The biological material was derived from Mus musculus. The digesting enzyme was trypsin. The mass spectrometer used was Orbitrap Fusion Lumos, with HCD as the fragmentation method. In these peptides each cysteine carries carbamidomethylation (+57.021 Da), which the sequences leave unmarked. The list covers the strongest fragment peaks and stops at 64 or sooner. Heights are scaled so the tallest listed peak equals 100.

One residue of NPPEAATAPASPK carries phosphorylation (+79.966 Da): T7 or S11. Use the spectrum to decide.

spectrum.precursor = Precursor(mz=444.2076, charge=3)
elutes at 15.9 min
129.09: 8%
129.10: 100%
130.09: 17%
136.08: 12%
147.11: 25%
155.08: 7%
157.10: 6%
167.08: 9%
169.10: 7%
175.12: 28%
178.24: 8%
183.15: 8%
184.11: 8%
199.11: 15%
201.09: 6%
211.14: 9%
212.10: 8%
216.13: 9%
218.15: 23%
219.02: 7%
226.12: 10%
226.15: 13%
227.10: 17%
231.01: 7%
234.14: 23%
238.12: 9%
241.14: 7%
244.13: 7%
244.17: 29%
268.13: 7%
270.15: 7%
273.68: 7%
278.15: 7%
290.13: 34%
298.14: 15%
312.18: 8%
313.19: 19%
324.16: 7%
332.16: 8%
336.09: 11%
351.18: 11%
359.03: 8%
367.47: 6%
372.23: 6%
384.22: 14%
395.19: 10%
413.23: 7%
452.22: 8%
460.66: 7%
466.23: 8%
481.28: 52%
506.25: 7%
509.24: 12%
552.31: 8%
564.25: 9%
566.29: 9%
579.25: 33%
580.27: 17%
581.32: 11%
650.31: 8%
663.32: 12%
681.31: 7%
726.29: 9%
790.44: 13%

Judged by y5++ at 290.13, y5 at 579.25 and b7 at 681.31, the fit is to S11 and not to T7. It sits on S11: NPPEAATAPAS[Phospho]PK.

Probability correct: 99%
Assigned peaks:
147.11: y1
244.17: y2
579.25: y5
290.13: y5++
212.10: b2
509.24: b5
580.27: b6
681.31: b7
129.10: y1-H2O
130.09: y1-NH3
226.15: y2-H2O
313.19: y3-H3PO4
157.10: y3-H3PO4++
384.22: y4-H3PO4
481.28: y5-H3PO4
241.14: y5-H3PO4++
552.31: y6-H3PO4
663.32: b7-H2O
184.11: a2
226.12: AAT-H2O internal
244.13: AAT internal
270.15: TAP internal
298.14: PEA internal
324.16: PPE internal
336.09: PAS[Phospho] internal
395.19: PPEA internal
466.23: PPEAA internal